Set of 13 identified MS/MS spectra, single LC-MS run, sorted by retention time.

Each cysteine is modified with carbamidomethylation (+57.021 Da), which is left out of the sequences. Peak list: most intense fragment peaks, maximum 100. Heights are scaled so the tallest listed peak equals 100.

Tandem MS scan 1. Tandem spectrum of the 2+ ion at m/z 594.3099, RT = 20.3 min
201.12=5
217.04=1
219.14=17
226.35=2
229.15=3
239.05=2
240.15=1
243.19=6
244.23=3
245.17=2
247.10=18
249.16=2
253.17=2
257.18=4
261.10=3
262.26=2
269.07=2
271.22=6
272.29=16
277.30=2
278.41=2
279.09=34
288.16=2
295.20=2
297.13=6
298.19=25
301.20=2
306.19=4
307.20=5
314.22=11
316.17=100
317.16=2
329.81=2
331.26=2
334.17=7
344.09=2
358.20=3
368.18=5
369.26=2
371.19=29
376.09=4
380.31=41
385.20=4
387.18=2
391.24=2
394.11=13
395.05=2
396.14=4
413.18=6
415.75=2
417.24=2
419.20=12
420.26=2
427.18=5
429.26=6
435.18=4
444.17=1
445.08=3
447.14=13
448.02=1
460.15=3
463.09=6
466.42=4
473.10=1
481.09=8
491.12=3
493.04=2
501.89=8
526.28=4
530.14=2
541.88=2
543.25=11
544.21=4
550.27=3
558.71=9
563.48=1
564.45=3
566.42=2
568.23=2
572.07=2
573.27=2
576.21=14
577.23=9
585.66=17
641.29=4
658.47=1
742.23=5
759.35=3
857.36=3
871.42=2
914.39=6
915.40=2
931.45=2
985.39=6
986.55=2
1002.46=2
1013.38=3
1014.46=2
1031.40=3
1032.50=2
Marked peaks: 543.25 -> y4+ | 380.31 -> y6++ +TD | 558.71 -> y10++ | 257.18 -> b3+ +ANA | 314.22 -> b4+ +G | 429.26 -> b5+ +D | 297.13 -> b4-NH3+ | 229.15 -> a3+ | 585.66 -> prec-H2O++ | 544.21 -> y4+ isotope
Sequence: ANAGDTDVLRR
Confidence: almost certain
Lower-ranked matches: none
Elemental formula: C47H82N18O18
Protein: Carbamoyl phosphate synthase pyrimidine-specific large chain (pyrAB, P25994)
Measured neutral mass: 1186.605 Da

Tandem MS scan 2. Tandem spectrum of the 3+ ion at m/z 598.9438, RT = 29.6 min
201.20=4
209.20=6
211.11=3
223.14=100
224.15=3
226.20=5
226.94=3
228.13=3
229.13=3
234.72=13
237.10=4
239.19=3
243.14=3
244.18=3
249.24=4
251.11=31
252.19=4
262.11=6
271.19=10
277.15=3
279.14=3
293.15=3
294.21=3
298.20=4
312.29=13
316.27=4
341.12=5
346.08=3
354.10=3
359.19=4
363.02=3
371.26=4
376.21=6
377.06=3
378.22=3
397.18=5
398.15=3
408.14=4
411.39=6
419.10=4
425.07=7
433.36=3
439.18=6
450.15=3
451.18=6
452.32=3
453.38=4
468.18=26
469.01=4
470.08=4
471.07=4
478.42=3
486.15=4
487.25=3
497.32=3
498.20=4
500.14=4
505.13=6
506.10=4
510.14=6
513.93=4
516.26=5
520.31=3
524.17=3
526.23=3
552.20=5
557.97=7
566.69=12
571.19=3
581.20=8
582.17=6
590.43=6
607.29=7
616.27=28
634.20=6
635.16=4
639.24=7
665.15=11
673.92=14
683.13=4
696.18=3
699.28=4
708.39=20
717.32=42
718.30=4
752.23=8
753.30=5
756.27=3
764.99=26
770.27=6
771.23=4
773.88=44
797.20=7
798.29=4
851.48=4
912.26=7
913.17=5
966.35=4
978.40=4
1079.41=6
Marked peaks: 262.11 -> y2+ +DK | 376.21 -> y3+ +N | 505.13 -> y4+ +E | 634.20 -> y5+ +E | 797.20 -> y6+ +Y | 912.26 -> y7+ +D | 419.10 -> b4+ | 520.31 -> b5+ +T | 770.27 -> b7+ +YS | 581.20 -> b10++ +IDY | 616.27 -> y5-H2O+ | 665.15 -> b6-H2O+ | 798.29 -> y6+ isotope | 913.17 -> y7+ isotope
Sequence: APLHTYSIDYEENDK
Confidence: highly likely
Lower-ranked matches: none
Elemental formula: C79H115N19O29
Protein: Asparagine synthetase [glutamine-hydrolyzing] 3 (asnO, O05272)
Measured neutral mass: 1793.810 Da

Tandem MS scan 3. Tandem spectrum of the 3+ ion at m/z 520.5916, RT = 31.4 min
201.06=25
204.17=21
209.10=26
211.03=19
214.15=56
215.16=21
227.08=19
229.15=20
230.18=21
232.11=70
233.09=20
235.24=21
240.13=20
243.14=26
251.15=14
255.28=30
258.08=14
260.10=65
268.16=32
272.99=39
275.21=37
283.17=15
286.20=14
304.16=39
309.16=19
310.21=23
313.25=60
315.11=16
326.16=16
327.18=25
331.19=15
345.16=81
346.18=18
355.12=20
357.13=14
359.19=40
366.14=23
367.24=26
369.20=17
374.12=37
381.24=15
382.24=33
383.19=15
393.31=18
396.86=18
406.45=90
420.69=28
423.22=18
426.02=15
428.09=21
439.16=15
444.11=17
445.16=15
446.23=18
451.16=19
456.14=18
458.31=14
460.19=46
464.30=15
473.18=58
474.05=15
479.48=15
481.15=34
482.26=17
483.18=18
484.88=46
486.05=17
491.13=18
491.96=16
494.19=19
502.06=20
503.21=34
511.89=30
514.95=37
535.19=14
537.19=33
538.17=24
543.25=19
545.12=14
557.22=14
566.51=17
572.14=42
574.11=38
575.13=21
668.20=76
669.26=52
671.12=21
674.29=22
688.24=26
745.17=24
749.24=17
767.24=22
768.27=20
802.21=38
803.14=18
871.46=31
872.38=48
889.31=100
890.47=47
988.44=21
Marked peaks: 232.11 -> y2+ +GR | 345.16 -> y3+ +I | 460.19 -> y4+ +D | 574.11 -> y5+ +N | 688.24 -> y6+ +N | 802.21 -> y8+ +GG | 889.31 -> y9+ +S | 988.44 -> y10+ +V | 313.25 -> b3+ +NVV | 473.18 -> b4+ +C | 572.14 -> b5+ +V | 872.38 -> b9+ | 327.18 -> y3-H2O+ | 557.22 -> y5-NH3+ | 456.14 -> b4-NH3+ | 484.88 -> b10-H2O++ | 214.15 -> b2+ or y2-H2O+ | 474.05 -> b4+ isotope | 803.14 -> y8+ isotope | 890.47 -> y9+ isotope
Sequence: NVVCVVSGGNNDIGR
Confidence: almost certain
Lower-ranked matches: none
Elemental formula: C62H106N22O23S
Protein: L-threonine dehydratase biosynthetic IlvA (ilvA, P37946)
Measured neutral mass: 1558.753 Da

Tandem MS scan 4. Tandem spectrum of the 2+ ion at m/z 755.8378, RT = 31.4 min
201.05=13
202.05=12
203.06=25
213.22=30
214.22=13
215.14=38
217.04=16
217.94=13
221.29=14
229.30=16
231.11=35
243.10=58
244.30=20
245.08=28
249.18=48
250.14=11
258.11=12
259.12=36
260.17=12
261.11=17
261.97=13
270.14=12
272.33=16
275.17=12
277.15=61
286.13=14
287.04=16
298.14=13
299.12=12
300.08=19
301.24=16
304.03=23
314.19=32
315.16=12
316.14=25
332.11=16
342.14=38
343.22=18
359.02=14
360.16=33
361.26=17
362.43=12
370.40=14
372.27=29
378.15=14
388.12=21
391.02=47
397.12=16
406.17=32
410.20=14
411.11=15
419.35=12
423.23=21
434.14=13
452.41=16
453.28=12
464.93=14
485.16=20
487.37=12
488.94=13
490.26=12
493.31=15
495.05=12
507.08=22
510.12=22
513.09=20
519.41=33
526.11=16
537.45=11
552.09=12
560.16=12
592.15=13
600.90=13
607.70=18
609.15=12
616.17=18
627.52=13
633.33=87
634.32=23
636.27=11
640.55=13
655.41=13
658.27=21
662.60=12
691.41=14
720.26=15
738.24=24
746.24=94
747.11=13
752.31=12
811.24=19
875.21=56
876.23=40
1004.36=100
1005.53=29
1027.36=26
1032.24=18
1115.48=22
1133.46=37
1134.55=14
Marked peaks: 304.03 -> y2+ +ER | 391.02 -> y3+ +S | 519.41 -> y4+ +Q | 633.33 -> y5+ +N | 746.24 -> y6+ +I | 875.21 -> y7+ +E | 1004.36 -> y8+ +E | 1133.46 -> y9+ +E | 691.41 -> y11++ +TF | 231.11 -> b2+ +ET | 378.15 -> b3+ +F | 507.08 -> b4+ +E | 636.27 -> b5+ +E | 286.13 -> y2-H2O+ | 360.16 -> b3-H2O+ | 203.06 -> a2+ | 634.32 -> y5+ isotope | 876.23 -> y7+ isotope | 1005.53 -> y8+ isotope | 1134.55 -> y9+ isotope
Sequence: ETFEEEINQSER
Confidence: almost certain
Lower-ranked matches: none
Elemental formula: C62H95N17O27
Protein: Uncharacterized protein YebC (yebC, O34341)
Measured neutral mass: 1509.661 Da

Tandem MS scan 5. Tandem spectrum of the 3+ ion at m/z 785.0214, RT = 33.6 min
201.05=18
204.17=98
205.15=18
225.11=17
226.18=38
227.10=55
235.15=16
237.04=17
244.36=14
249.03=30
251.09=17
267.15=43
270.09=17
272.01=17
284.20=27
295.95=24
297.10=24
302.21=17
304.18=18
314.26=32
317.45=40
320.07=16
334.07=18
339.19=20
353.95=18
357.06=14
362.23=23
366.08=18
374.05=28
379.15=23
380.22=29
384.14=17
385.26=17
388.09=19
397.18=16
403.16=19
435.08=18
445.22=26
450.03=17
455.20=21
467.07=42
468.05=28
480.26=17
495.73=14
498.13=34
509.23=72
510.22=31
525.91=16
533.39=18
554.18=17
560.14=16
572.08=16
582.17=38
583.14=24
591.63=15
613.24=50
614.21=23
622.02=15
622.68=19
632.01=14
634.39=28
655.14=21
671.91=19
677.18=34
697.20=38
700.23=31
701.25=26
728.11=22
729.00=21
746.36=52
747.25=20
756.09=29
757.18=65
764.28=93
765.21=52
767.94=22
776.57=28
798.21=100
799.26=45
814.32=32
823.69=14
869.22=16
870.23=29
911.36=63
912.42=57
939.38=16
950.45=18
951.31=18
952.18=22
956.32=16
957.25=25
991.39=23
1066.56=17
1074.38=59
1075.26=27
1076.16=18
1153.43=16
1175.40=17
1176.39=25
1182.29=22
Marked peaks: 304.18 -> y2+ +ER | 467.07 -> y3+ +Y | 582.17 -> y4+ +D | 697.20 -> y5+ +D | 798.21 -> y6+ +T | 911.36 -> y7+ +I | 1074.38 -> y8+ +Y | 1175.40 -> y9+ +T | 267.15 -> b2+ +HE | 509.23 -> b4+ +IE | 677.18 -> b6+ +PA | 339.19 -> b6++ | 764.28 -> b7+ +S | 495.73 -> b9++ +PE | 249.03 -> b2-H2O+ | 510.22 -> b4+ isotope | 765.21 -> b7+ isotope | 799.26 -> y6+ isotope | 1075.26 -> y8+ isotope
Sequence: HEIEPASPESTTYITDDYER
Confidence: almost certain
Lower-ranked matches: none
Elemental formula: C101H149N25O40
Protein: Sporulation kinase A (kinA, P16497)
Measured neutral mass: 2352.042 Da

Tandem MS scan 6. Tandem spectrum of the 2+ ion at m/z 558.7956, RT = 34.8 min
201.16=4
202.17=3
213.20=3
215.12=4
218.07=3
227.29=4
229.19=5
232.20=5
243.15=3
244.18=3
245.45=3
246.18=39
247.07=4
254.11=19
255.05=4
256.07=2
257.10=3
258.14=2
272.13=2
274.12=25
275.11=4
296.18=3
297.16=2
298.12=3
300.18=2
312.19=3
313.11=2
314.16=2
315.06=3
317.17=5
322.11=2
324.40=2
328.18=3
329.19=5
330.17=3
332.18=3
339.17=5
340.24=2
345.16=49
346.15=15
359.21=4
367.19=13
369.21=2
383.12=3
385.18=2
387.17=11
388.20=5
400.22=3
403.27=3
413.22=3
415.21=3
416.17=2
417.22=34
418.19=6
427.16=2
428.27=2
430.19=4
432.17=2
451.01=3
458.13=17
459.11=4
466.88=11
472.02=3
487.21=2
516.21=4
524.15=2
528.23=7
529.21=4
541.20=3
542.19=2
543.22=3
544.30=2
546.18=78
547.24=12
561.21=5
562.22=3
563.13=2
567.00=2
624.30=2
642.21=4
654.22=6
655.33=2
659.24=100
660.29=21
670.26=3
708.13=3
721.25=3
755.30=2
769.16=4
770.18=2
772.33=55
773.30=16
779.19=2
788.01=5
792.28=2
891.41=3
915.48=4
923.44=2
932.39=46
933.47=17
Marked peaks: 346.15 -> y3+ +NGR | 417.22 -> y4+ +A | 546.18 -> y5+ +E | 274.12 -> y5++ | 659.24 -> y6+ +I | 772.33 -> y7+ +L | 387.17 -> y7++ | 932.39 -> y8+ +C | 466.88 -> y8++ | 345.16 -> b3+ +ALC | 458.13 -> b4+ +L | 528.23 -> y5-H2O+ | 642.21 -> y6-NH3+ | 755.30 -> y7-NH3+ | 317.17 -> a3+ | 430.19 -> a4+ | 418.19 -> y4+ isotope | 459.11 -> b4+ isotope | 547.24 -> y5+ isotope | 660.29 -> y6+ isotope | 773.30 -> y7+ isotope | 933.47 -> y8+ isotope
Sequence: ALCLIEANGR
Confidence: almost certain
Lower-ranked matches: none
Elemental formula: C46H81N15O15S
Protein: Spore coat protein O (cotO, O31622)
Measured neutral mass: 1115.577 Da

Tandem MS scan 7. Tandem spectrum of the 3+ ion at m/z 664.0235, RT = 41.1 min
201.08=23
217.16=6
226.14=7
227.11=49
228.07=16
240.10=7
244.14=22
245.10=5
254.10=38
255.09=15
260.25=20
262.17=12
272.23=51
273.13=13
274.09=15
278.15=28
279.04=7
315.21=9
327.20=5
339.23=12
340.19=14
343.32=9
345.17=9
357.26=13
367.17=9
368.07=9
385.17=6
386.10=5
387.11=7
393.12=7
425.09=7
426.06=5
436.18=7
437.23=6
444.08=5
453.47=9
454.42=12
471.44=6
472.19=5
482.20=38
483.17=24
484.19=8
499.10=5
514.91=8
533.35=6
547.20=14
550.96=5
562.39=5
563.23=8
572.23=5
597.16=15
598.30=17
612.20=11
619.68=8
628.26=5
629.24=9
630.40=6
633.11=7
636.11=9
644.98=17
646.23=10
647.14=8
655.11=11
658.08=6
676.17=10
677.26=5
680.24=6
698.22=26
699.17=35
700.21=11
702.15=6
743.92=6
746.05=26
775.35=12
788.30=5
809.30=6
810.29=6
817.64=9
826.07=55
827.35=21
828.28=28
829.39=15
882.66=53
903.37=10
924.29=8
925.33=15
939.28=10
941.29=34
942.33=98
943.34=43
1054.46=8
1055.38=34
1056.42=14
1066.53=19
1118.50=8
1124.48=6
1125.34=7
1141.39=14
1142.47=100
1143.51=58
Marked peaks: 260.25 -> y2+ +LK | 547.20 -> y5+ +GTE | 676.17 -> y6+ +E | 775.35 -> y7+ +V | 903.37 -> y8+ +K | 1118.50 -> y10+ +TN | 644.98 -> y12++ +GL | 746.05 -> y14++ +SD | 826.07 -> y15++ +C | 882.66 -> y16++ +L | 939.28 -> y17++ +L | 227.11 -> b2+ +LL | 340.19 -> b3+ +L | 677.26 -> y6+ isotope
Sequence: LLLCSDGLTNKVEGTELK
Confidence: almost certain
Lower-ranked matches: none
Elemental formula: C85H148N22O30S
Protein: Protein phosphatase PrpC (prpC, O34779)
Measured neutral mass: 1989.049 Da

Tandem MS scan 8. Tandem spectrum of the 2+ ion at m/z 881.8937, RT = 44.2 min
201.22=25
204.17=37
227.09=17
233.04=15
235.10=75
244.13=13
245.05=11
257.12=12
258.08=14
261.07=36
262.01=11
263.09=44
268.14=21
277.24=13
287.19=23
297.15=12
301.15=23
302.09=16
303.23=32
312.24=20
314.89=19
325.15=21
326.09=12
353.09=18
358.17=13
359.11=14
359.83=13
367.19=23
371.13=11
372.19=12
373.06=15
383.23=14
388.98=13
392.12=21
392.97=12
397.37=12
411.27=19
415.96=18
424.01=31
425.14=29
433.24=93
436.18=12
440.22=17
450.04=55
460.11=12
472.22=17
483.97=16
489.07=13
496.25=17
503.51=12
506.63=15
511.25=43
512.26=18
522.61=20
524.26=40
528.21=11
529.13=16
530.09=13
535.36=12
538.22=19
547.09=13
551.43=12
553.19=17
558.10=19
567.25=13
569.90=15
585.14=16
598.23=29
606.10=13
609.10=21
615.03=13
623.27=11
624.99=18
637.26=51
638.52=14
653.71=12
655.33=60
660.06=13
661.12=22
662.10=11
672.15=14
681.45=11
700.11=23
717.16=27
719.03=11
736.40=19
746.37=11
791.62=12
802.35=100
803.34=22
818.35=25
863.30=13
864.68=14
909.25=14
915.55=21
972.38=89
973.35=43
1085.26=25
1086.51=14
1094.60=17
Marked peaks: 204.17 -> y2+ +GK | 367.19 -> y3+ +Y | 424.01 -> y4+ +G | 511.25 -> y5+ +S | 598.23 -> y6+ +S | 655.33 -> y7+ +G | 802.35 -> y8+ +F | 915.55 -> y9+ +I | 972.38 -> y10+ +G | 263.09 -> b2+ +MM | 392.12 -> b3+ +E | 637.26 -> y7-H2O+ | 489.07 -> b4-H2O+ | 661.12 -> b6-NH3+ | 235.10 -> a2+ | 512.26 -> y5+ isotope | 662.10 -> b6-NH3+ isotope | 803.34 -> y8+ isotope | 973.35 -> y10+ isotope
Sequence: MMEDGNIGIFGSSGYGK
Confidence: almost certain
Lower-ranked matches: none
Elemental formula: C75H115N19O26S2
Protein: ESX secretion system protein YukB (yukB, C0SPA7)
Measured neutral mass: 1761.773 Da

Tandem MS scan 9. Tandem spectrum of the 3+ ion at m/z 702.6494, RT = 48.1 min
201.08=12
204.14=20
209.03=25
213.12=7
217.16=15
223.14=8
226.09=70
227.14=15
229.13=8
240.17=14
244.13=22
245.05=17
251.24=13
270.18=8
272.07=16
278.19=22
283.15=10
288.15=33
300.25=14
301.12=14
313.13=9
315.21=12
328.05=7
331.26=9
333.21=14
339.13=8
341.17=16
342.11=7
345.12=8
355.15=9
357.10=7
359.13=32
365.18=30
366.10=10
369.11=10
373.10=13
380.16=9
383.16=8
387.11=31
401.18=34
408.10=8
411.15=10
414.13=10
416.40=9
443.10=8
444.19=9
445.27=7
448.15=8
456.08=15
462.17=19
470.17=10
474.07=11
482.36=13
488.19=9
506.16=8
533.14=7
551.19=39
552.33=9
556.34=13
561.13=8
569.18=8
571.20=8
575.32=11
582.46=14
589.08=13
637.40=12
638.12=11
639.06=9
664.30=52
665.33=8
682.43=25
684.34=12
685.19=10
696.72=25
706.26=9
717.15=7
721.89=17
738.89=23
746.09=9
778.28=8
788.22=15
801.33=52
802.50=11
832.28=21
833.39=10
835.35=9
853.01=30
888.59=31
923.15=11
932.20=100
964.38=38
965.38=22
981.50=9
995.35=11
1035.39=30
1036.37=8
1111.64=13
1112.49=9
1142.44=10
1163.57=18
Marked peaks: 278.19 -> y2+ +MK | 365.18 -> y3+ +S | 551.19 -> y4+ +W | 664.30 -> y5+ +L | 801.33 -> y6+ +H | 401.18 -> y6++ | 964.38 -> y7+ +Y | 556.34 -> y8++ +F | 746.09 -> y11++ +TDY | 932.20 -> y14++ +DEQ | 244.13 -> b2+ +DK | 359.13 -> b3+ +D | 488.19 -> b4+ +E | 717.15 -> b6+ +QT | 832.28 -> b7+ +D | 995.35 -> b8+ +Y | 1142.44 -> b9+ +F | 721.89 -> b11++ +YH | 778.28 -> b12++ +L | 533.14 -> y4-H2O+ | 226.09 -> b2-H2O+ | 470.17 -> b4-H2O+ | 696.72 -> prec-H2O+++ | 366.10 -> y3+ isotope | 552.33 -> y4+ isotope | 665.33 -> y5+ isotope | 802.50 -> y6+ isotope | 833.39 -> b7+ isotope | 965.38 -> y7+ isotope
Sequence: DKDEQTDYFYHLWSMK
Confidence: almost certain
Lower-ranked matches: none
Elemental formula: C96H132N22O30S
Protein: 4'-phosphopantetheinyl transferase Sfp (sfp, P39135)
Measured neutral mass: 2104.926 Da

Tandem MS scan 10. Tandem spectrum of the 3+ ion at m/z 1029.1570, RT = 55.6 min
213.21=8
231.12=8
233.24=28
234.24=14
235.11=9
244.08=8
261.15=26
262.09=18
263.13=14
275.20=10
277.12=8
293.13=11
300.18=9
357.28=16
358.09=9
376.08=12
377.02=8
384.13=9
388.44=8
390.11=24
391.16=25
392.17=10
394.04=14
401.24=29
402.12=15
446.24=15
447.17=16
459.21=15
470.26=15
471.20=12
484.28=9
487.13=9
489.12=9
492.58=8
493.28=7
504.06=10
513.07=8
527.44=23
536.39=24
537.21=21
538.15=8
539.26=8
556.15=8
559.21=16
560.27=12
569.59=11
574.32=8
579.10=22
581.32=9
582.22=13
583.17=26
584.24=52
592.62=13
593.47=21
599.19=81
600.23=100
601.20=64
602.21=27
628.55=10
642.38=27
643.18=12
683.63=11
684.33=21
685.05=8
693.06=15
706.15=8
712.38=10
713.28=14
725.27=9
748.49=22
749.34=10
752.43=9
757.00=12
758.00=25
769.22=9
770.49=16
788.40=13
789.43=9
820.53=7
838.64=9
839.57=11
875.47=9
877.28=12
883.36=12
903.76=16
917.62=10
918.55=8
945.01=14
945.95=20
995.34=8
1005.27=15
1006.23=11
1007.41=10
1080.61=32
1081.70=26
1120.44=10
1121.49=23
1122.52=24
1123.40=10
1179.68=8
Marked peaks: 275.20 -> y2+ +KK | 388.44 -> y3+ +L | 574.32 -> y5+ +DA | 788.40 -> y7+ +TL | 917.62 -> y8+ +E | 1080.61 -> y9+ +Y | 1179.68 -> y10+ +V | 536.39 -> b9++ | 642.38 -> b11++ +LV | 584.24 -> b5-NH3+ | 1081.70 -> y9+ isotope
Sequence: AYNHDMHDSLVTEYETVYETLDALKK
Confidence: almost certain
Lower-ranked matches: none
Elemental formula: C136H205N33O47S
Protein: Pyrophosphatase PpaX (ppaX, Q9JMQ2)
Measured neutral mass: 3084.449 Da

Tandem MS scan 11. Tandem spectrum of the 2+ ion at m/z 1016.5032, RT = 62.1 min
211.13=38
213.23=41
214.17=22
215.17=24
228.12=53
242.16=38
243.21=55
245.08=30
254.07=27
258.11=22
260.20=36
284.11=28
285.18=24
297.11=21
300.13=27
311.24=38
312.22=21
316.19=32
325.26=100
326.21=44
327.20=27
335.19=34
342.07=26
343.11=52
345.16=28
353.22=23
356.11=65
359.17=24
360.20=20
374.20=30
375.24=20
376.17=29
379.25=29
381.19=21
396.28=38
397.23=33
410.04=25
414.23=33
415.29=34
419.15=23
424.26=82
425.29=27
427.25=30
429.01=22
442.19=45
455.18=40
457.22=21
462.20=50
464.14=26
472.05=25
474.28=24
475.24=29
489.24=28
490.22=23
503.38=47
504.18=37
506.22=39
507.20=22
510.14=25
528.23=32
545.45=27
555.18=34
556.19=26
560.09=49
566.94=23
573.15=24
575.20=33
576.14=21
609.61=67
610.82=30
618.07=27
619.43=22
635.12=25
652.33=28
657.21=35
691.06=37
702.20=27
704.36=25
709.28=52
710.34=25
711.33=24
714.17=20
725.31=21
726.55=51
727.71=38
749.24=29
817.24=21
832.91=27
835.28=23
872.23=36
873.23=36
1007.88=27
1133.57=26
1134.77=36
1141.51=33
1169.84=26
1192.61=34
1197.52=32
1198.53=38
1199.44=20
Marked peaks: 260.20 -> y2+ +IK | 359.17 -> y3+ +V | 506.22 -> y4+ +F | 635.12 -> y5+ +E | 749.24 -> y6+ +N | 1197.52 -> y10+ | 242.16 -> b3+ +AGL | 343.11 -> b4+ +T | 442.19 -> b5+ +V | 573.15 -> b6+ +M | 835.28 -> b8+ +FD | 489.24 -> y4-NH3+ | 424.26 -> b5-H2O+ | 555.18 -> b6-H2O+ | 702.20 -> b7-H2O+ | 817.24 -> b8-H2O+ | 425.29 -> b5-H2O+ isotope
Sequence: AGLTVMFDGPM(ox)FNEFVIK
Confidence: almost certain
Lower-ranked matches: none
Elemental formula: C94H142N20O26S2
Protein: Probable glycine dehydrogenase (decarboxylating) subunit 1 (gcvPA, P54376)
Measured neutral mass: 2030.992 Da

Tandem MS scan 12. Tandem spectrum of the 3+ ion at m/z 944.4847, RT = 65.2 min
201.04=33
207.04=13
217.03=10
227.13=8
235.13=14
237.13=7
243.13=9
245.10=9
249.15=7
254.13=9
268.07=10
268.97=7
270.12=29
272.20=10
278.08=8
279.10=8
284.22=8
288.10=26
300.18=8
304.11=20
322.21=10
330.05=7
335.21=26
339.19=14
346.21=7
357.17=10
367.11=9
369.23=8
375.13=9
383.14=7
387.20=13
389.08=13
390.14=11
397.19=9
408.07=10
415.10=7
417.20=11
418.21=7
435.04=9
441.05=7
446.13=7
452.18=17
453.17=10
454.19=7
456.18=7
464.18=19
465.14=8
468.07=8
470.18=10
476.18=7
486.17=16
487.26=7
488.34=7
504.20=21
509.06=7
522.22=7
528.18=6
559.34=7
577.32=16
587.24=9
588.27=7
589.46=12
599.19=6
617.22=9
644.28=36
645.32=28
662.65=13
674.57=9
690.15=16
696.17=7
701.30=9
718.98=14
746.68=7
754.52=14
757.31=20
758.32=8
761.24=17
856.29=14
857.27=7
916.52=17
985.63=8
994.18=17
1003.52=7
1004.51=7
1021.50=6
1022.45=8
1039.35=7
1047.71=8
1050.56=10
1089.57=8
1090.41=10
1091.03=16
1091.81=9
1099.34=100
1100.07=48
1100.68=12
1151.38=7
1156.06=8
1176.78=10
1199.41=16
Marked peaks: 278.08 -> y2+ +MK | 335.21 -> y3+ +G | 464.18 -> y4+ +E | 577.32 -> y5+ +I | 761.24 -> y7+ +AL | 1021.50 -> y9+ +FL | 644.28 -> y17+++ | 994.18 -> y18++ +G | 1050.56 -> y19++ +I | 1099.34 -> y20++ +P | 1156.06 -> y21++ +I | 1199.41 -> y22++ +S | 201.04 -> b2+ +AE | 288.10 -> b3+ +S | 435.04 -> b4+ +F | 522.22 -> b5+ +S | 446.13 -> y4-H2O+ | 559.34 -> y5-H2O+ | 1003.52 -> y9-H2O+ | 1004.51 -> y9-NH3+ | 270.12 -> b3-H2O+ | 417.20 -> b4-H2O+ | 504.20 -> b5-H2O+ | 617.22 -> b6-H2O+ | 465.14 -> y4+ isotope
Sequence: AESFSIPIGVHTNQEAEFLALIEGMK
Confidence: almost certain
Lower-ranked matches: none
Elemental formula: C127H199N31O40S
Protein: 14.7 kDa ribonuclease H-like protein (rnhA, P54162)
Measured neutral mass: 2830.432 Da

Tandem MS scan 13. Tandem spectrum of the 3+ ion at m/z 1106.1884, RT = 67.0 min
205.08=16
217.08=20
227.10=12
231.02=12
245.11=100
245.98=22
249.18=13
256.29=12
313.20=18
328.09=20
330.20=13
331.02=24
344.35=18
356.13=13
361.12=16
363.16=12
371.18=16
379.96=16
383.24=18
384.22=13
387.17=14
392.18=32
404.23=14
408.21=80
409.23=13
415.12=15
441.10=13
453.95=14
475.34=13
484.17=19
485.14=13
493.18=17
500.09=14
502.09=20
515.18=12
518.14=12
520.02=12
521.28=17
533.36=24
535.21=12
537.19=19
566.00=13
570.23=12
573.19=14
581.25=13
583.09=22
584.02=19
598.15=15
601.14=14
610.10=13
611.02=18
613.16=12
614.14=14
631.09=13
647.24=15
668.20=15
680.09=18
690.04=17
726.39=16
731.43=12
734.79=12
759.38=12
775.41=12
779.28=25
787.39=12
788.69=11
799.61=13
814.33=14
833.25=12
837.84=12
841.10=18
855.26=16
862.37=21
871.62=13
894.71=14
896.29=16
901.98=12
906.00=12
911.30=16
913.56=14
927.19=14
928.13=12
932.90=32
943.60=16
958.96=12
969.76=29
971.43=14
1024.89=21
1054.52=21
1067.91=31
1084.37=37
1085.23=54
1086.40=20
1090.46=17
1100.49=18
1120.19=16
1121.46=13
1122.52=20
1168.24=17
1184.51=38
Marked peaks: 404.23 -> y3+ +QEK | 533.36 -> y4+ +E | 647.24 -> y5+ +N | 775.41 -> y6+ +K | 862.37 -> y7+ +S | 1090.46 -> y9+ +VE | 969.76 -> y17++ | 1084.37 -> y19++ +TE | 1120.19 -> y20++ +A | 205.08 -> b2+ +GM(ox) | 535.21 -> b5+ +SQD | 392.18 -> a4+
Sequence: GM(ox)SQDTITDLATEIGSYLANEVESKNEQEK
Confidence: highly likely
Lower-ranked matches: none
Elemental formula: C137H222N36O57S
Protein: Uncharacterized protein YmfJ (ymfJ, O31768)
Measured neutral mass: 3315.543 Da

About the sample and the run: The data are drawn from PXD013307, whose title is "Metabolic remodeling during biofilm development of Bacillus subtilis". Species: Bacillus subtilis subsp. subtilis NCIB 3610 = ATCC 6051 = DSM 10. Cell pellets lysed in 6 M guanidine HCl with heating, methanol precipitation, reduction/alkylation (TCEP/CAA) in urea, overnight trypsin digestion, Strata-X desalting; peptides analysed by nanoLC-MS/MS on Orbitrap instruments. Conditions of this sample: strain: NCIB 3610; material: pellicle biofilm cells; time: 32 h. The protease used was trypsin. Fragmented using HCD. Fragments were measured at unit resolution, so match them within 0.5 m/z.